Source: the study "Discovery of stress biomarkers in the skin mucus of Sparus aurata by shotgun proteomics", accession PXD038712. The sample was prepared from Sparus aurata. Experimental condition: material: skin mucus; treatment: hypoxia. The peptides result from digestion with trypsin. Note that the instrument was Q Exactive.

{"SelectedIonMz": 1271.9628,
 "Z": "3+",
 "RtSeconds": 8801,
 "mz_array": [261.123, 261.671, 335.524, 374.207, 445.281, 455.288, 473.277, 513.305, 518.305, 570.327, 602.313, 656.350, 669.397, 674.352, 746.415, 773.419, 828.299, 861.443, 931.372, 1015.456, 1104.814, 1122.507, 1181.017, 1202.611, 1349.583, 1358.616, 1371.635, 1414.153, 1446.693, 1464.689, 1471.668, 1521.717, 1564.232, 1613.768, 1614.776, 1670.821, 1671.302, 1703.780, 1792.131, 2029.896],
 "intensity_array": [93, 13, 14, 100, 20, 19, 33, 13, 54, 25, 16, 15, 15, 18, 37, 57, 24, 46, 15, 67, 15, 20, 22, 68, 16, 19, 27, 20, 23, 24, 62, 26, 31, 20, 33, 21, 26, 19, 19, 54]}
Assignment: TLPYLVSNVIELLDVDPNDQEEDGANVDLDSQRK (90%)
Calculated monoisotopic mass: 3812.8592 Da
Error: +1.9 ppm
Share of listed intensity explained: 53%
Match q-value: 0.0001
Source protein: Proteasome 26S subunit, ATPase 3 (PSMC3, A0A671U207)
Position in protein: 77-110
Species: Sparus aurata
Assignments:
374.207,internal LPY
455.288,internal VIEL
473.277,internal PYLV
518.305,y(4)
570.327,b(5)-H2O
669.397,b(6)-H2O
674.352,internal PYLVSN
746.415,y(6)
861.443,y(7)
1015.456,y(18) 2+
1122.507,y(20) 2+
1202.611,y(11)
1414.153,y(25) 2+
1446.693,y(13)
1564.232,y(28) 2+
1613.768,y(29) 2+
1703.780,y(15)
2029.896,y(18)